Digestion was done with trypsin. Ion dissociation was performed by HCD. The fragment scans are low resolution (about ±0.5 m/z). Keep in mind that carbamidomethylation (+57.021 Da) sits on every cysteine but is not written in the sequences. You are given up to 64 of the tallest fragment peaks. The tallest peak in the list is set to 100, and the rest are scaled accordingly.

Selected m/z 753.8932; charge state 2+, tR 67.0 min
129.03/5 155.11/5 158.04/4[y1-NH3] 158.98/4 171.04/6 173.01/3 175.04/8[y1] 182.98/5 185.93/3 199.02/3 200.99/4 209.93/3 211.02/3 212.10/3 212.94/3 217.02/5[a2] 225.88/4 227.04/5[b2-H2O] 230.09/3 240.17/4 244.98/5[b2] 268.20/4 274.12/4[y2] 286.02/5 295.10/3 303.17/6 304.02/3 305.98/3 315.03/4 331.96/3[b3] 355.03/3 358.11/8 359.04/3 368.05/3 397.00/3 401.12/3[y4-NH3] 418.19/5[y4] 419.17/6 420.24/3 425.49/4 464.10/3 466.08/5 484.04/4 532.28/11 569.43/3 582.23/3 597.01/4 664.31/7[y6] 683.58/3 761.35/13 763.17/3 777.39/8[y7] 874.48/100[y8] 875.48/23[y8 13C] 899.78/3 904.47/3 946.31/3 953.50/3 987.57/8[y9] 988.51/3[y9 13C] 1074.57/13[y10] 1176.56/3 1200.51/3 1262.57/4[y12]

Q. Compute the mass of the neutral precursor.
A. That works out to 1505.772 Da: (m/z − 1.00728) × 2.

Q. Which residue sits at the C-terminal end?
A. Arginine, R.

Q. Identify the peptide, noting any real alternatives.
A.
1. EDSTSLPLFVGSVR (very high, 99%)

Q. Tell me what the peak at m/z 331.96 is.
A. The identity of the m/z 331.96 peak is b3: the first 3 residues (EDS), charge 1+.

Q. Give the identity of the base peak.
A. m/z 874.48 is labelled y8, which refers to the last 8 residues (PLFVGSVR), charge 1+.